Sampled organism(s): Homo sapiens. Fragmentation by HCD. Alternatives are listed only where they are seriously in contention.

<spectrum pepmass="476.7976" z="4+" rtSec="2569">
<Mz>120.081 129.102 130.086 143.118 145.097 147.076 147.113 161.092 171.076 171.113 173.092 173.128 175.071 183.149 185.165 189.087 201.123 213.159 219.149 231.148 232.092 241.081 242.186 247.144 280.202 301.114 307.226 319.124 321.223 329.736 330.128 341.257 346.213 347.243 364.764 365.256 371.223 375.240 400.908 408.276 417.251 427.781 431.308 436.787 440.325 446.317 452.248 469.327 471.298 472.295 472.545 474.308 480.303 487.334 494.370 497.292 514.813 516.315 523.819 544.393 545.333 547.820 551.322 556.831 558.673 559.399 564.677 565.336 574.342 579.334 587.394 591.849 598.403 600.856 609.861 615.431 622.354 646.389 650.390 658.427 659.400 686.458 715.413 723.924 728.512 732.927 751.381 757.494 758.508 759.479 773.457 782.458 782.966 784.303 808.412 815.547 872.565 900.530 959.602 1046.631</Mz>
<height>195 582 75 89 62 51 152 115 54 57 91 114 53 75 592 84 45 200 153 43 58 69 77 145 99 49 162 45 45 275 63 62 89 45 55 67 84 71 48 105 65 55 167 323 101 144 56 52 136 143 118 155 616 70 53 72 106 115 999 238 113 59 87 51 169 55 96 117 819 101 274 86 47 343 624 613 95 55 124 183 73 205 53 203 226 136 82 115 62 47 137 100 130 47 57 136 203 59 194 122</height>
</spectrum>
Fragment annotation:
147.11	y1
431.31	y3
544.39	y4
615.43	y5
728.51	y6
364.76	y6++
815.55	y7
408.28	y7++
872.57	y8
436.79	y8++
959.60	y9
480.30	y9++
1046.63	y10
523.82	y10++
574.34	y11++
609.86	y12++
659.40	y13++
732.93	y14++
782.46	y15++
564.68	y16+++
213.16	b2
341.26	b3
440.33	b4
587.39	b5
686.46	b6
757.49	b7
129.10	y1-H2O
130.09	y1-NH3
598.40	y5-NH3
427.78	y8-H2O++
471.30	y9-H2O++
514.81	y10-H2O++
565.34	y11-H2O++
600.86	y12-H2O++
650.39	y13-H2O++
723.92	y14-H2O++
773.46	y15-H2O++
185.17	a2
559.40	a5
472.30	precursor-H2O++++
472.55	precursor-NH3++++
143.12	int VA-CO
145.10	int AT-CO
147.08	int SS-CO
161.09	int TS-CO
171.08	int TS-H2O
171.11	int VA
173.09	int AT
173.13	int SI-CO
175.07	int SS
189.09	int TS
201.12	int SI
219.15	int VF-CO
232.09	int SSG
242.19	int IK
247.14	int VF
319.12	int SSGS
346.21	int VFV
375.24	int KVF
417.25	int VFVA
469.33	int AIRK
474.31	int KVFV
120.08	imm(F)
782.97	y15++ M+1
Interpretation: VIKVFVATSSGSIAIRKK, confident, 99%
Formula: C87H154N24O23 | Calculated monoisotopic mass: 1903.1619 Da | Mass error: -0.3 ppm | Bond coverage: 15 of 17 | Neutral mass: 1903.161 Da | Order not shown by the fragments: V1-I2, R16-K17